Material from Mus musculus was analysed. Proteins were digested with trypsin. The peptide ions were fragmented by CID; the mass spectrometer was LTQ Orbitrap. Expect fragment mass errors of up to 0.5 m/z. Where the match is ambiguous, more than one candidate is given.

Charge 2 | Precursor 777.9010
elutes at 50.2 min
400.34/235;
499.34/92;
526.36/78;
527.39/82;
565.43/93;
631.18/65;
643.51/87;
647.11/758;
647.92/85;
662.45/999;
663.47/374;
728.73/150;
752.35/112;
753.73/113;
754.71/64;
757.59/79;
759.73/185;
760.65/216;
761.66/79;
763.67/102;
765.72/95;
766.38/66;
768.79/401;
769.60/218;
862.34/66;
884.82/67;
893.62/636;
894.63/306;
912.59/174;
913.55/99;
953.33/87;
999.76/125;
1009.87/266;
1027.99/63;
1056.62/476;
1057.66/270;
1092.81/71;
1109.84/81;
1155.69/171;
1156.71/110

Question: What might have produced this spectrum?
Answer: VYHVGSHIPGWFR 0.99

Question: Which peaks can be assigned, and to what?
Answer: 565.43 y4, 662.45 y5 +P, 912.59 y7 +HI, 999.76 y8 +S, 1056.62 y9 +G, 1155.69 y10 +V, 647.11 y11++ +H, 728.73 y12++ +Y, 400.34 b3 +VYH, 499.34 b4 +V, 643.51 b6 +GS, 893.62 b8 +HI, 757.59 y6-H2O, 768.79 prec-H2O++, 663.47 y5 isotope, 894.63 b8 isotope, 913.55 y7 isotope, 1057.66 y9 isotope, 1156.71 y10 isotope

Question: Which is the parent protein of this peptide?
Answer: Membrane-associated phosphatidylinositol transfer protein 1 (Pitpnm1, O35954), residues 62 to 74.

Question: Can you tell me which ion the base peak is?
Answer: The ion observed at m/z 662.45 is y5. It represents the last 5 residues (PGWFR), charge 1+.

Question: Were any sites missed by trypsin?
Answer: The peptide contains none.

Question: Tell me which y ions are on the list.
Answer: y4, y5, y7, y8, y9, y10, y11 and y12.